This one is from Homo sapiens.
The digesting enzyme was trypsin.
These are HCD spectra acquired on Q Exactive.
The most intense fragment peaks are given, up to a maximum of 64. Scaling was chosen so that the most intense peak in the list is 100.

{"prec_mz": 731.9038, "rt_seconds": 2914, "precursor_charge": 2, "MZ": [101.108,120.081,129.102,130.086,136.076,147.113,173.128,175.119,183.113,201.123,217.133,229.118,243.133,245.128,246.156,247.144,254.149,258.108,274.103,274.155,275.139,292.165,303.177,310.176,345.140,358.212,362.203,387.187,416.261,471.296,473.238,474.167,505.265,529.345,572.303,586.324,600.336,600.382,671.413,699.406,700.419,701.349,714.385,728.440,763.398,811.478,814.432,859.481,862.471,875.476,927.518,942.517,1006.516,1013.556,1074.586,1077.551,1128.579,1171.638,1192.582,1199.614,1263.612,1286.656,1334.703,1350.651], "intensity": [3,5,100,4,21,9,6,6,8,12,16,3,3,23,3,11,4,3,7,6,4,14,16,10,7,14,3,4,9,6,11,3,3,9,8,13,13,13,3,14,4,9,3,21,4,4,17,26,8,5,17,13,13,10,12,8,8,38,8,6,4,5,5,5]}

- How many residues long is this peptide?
  11 residues long.

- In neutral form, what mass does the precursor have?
  1461.793 Da = 2 × (m/z − 1.00728).

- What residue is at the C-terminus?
  K, that is, lysine.

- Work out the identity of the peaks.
  147.113 is y(1) +K | 310.176 is y(2) +Y | 473.238 is y(3) +Y | 572.303 is y(4) +V | 701.349 is y(5) +E | 814.432 is y(6) +L | 927.518 is y(7) +I | 1074.586 is y(8) +F | 1171.638 is y(9) +P | 586.324 is y(9)++ | 1334.703 is y(10) +Y | 292.165 is b(2) +KY | 129.102 is y(1)-H2O | 130.086 is y(1)-NH3 | 274.155 is b(2)-H2O | 275.139 is b(2)-NH3 | 101.108 is a(1) | 358.212 is int PFI | 471.296 is int PFIL | 505.265 is int LEVY | 600.336 is int PFILE | 699.406 is int PFILEV | 120.081 is imm. F | 136.076 is imm. Y

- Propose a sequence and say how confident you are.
    KYPFILEVYYK (0.99)
Further peaks fit a co-eluting peptide: ISADAMM(ox)QALLGAR/2 at m/z 732.37, with 175.119 is y(1) | 201.123 is b(2) | 246.156 is y(2) | 303.177 is y(3) | 387.187 is b(4) | 416.261 is y(4) | 529.345 is y(5) | 600.382 is y(6) | 728.440 is y(7) | 875.476 is y(8) | 1006.516 is y(9) | 1077.551 is y(10) | 1192.582 is y(11) | 1263.612 is y(12) | 1350.651 is y(13)